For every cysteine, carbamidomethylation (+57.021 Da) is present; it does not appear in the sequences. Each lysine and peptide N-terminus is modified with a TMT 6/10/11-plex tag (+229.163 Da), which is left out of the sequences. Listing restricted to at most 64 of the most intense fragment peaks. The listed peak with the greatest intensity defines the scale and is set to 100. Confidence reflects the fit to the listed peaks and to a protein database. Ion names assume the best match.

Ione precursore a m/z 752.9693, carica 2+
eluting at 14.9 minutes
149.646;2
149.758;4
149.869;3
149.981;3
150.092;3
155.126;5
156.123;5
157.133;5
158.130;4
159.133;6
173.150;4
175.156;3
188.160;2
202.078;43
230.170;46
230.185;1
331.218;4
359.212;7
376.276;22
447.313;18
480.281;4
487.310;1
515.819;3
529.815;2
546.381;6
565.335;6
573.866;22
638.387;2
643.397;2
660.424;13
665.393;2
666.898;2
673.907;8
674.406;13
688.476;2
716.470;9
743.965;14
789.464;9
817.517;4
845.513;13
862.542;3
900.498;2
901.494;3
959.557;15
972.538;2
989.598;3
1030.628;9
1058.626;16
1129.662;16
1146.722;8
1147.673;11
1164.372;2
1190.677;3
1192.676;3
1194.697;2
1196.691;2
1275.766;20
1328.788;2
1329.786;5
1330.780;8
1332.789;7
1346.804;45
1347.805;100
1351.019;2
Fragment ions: 376.276 is y1 +K, 447.313 is y2 +A, 546.381 is y3 +V, 660.424 is y4 +N, 789.464 is y5 +E, 1146.722 is y6 +K, 573.866 is y6^2, 359.212 is b1 +E, 716.470 is b2 +K, 845.513 is b3 +E, 959.557 is b4 +N, 480.281 is b4^2, 1058.626 is b5 +V, 529.815 is b5^2, 1129.662 is b6 +A, 565.335 is b6^2, 643.397 is y4-17, 331.218 is a1, 688.476 is a2, 817.517 is a3, 1030.628 is a5, 743.965 is precursor-18^2, 230.170 is cleaved tag
Match: EKENVAK
Posterior probability: 0.99
Mods: only the fixed ones; Chemical formula: C58[13C]12H120N13[15N]3O19; Monoisotopic mass: 1503.9229 Da; Precursor error: +0.7 ppm; Observed mass: 1503.924 Da; Residues the ladder does not order: none

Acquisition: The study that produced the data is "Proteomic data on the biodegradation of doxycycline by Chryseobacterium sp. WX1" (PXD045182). Biological source: Chryseobacterium sp. P567. Conditions of this sample: strain: WX1; material: cells; time: 24 h; medium: doxycycline degradation medium. The protease here was trypsin. Acquisition: HCD on Orbitrap Exploris 480.